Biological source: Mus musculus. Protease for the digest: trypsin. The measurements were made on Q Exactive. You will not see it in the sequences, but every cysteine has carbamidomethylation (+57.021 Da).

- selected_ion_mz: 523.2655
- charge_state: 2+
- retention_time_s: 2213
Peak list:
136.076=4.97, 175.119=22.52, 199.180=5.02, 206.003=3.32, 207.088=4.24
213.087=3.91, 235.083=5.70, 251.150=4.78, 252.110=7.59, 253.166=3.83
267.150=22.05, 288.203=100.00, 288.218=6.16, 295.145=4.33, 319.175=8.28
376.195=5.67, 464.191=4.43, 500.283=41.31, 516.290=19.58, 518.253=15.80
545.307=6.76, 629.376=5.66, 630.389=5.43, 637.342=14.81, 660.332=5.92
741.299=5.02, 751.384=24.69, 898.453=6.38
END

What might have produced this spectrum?
1. FFNHPDLR	99%

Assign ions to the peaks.
175.119 = y1+, 288.203 = y2+, 500.283 = y4+, 637.342 = y5+, 319.175 = y5++, 751.384 = y6+, 376.195 = y6++, 898.453 = y7+, 295.145 = b2+, 741.299 = b6-NH3+, 267.150 = a2+, 213.087 = int PD, 252.110 = int NH, 464.191 = int NHPD

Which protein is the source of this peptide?
NADH dehydrogenase [ubiquinone] iron-sulfur protein 3, mitochondrial (Ndufs3, Q9DCT2), residues 177 to 184.

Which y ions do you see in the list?
y1, y2, y4, y5, y6 and y7.